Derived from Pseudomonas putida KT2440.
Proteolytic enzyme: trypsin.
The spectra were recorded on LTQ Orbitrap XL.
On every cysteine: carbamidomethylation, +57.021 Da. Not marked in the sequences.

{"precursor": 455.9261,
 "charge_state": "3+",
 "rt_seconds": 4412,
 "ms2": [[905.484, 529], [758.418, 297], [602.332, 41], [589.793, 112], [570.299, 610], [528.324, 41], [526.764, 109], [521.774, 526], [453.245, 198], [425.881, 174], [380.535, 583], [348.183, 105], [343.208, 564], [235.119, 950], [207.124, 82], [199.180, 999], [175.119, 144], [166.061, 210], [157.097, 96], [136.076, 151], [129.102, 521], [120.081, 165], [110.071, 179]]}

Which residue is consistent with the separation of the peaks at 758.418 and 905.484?
A gap of 147.066 fits phenylalanine (F), residue mass 147.068.

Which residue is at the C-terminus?
Arginine (R)

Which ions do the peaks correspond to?
175.119 → y1 +R
343.208 → y3 +PA
528.324 → y5 +GK
758.418 → y7 +TE
905.484 → y8 +F
453.245 → y8++
521.774 → y9++ +H
348.183 → y9+++
570.299 → y10++ +P
380.535 → y10+++
199.180 → a2
207.124 → int. PH-CO
235.119 → int. PH
110.071 → imm H
120.081 → imm F

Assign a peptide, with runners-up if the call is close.
LIPHFTEGKPAR
Certainty: secure